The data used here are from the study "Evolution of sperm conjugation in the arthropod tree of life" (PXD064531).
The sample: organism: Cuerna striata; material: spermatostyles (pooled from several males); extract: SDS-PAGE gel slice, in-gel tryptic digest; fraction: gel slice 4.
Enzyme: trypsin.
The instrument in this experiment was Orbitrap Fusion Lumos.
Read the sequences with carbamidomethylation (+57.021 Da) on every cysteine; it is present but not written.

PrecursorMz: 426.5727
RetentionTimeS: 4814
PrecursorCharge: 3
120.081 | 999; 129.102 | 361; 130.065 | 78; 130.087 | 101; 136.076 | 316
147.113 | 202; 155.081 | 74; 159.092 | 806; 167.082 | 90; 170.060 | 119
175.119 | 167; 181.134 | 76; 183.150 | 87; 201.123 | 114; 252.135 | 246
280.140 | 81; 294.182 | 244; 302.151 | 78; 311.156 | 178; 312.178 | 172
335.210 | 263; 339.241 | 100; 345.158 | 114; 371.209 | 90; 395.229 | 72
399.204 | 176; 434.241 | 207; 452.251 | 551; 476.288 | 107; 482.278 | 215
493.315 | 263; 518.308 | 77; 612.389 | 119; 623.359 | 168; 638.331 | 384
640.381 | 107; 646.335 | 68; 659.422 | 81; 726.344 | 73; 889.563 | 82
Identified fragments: 120.08 imm. F; 129.10 y1-H2O; 130.09 y1-NH3; 147.11 y1; 155.08 PG internal; 159.09 imm. W; 252.14 PPG internal; 294.18 y2; 302.15 PGF internal; 311.16 y5-NH3(2+); 339.24 b3; 345.16 WGT internal; 395.23 y3; 399.20 PPGF internal; 434.24 y4-H2O; 452.25 y4; 476.29 b5-NH3; 493.32 b5; 612.39 a6; 623.36 b6-NH3; 638.33 y5; 640.38 b6
Assignment: KLPPGFWGTFK, confident
Chemical formula: C65H92N14O13; Calculated mass: 1276.6968 Da; Precursor mass error: -0.4 ppm; Bonds covered: 7 of 10; Observed mass: 1276.696 Da; Order not shown by the fragments: K1-P3, P4-G5